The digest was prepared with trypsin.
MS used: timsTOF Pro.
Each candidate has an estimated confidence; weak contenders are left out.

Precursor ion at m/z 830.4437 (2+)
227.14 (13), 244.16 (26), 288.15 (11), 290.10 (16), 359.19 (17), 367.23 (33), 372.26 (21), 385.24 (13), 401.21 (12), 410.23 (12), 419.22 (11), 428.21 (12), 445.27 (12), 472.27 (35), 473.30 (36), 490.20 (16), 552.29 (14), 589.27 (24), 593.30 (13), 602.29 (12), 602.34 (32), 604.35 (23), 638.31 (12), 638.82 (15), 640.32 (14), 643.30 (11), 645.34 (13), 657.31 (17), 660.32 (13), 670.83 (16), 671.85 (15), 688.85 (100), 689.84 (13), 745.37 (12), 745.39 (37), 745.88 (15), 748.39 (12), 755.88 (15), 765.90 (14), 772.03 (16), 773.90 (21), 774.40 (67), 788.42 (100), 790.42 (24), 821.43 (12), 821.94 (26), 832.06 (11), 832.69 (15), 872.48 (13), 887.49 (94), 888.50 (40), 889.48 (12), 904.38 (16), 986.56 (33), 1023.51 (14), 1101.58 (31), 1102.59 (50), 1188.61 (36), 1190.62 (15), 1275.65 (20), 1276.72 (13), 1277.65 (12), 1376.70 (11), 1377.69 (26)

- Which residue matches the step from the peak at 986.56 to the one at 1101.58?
  The peaks are 115.02 apart, matching aspartate (D) with residue mass 115.03.

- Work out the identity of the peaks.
  y_2 244.16, y_3 372.26, y_4 473.30, y_5 602.34, y_6 788.42, y_7 887.49, y_8 986.56, y_9 1101.58, y_10 1188.61, y_11 1275.65, y_12 1376.70, y_12(2+) 688.85, y_13(2+) 745.39, y_14(2+) 773.90, b_4 385.24, b_5 472.27, b_9 872.48, y_2-17 227.14, b_4-18 367.23, b_14-18(2+) 748.39, precursor-18(2+) 821.43, precursor-17(2+) 821.94, internal-SSD 290.10

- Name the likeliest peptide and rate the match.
  IGITSSDVVWETKPK (0.99)

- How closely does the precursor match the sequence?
  The calculated m/z comes out at 830.4512, for an error of -9.1 ppm.